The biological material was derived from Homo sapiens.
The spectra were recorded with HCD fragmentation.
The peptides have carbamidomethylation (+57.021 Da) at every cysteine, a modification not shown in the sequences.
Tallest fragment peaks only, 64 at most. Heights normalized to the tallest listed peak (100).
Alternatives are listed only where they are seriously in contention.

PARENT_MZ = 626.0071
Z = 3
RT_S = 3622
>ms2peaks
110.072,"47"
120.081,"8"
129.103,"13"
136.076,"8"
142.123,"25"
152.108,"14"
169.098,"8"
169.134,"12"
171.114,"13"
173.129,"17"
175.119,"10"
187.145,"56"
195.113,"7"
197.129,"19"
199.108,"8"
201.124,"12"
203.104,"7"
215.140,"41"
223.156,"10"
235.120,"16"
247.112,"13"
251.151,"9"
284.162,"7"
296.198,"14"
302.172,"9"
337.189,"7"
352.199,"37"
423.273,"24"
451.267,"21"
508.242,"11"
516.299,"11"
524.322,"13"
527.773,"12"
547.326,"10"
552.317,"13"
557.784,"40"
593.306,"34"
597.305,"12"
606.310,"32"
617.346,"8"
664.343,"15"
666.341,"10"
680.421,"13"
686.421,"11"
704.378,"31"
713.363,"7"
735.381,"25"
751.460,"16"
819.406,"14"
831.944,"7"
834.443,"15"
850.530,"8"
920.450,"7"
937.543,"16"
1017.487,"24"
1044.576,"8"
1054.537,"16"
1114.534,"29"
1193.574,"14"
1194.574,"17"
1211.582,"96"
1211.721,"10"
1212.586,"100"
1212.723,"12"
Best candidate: LTVTLHPPPTDSTLRPM
Reliability: near certain
PTMs: none | Calculated monoisotopic mass: 1874.9924 Da | Error: +3.8 ppm | Cleavages seen: 9 of 16 | Protein match: Titin (TTN, Q8WZ42) | Organism: Homo sapiens | Precursor neutral mass: 1874.999 Da
Annotation: 187.145: a(2), 110.072: imm H, 215.140: b(2), 557.784: y(10)++, 352.199: int TLH, 606.310: y(11)++, 704.378: y(6), 451.267: int VTLH, 197.129: b(2)-H2O, 819.406: y(7), 296.198: b(3)-H2O, 247.112: y(2), 597.305: y(11)-H2O++, 516.299: y(4), 508.242: int PPPTD, 302.172: int TVT, 617.346: y(5), 284.162: int TVT-H2O, 920.450: y(8)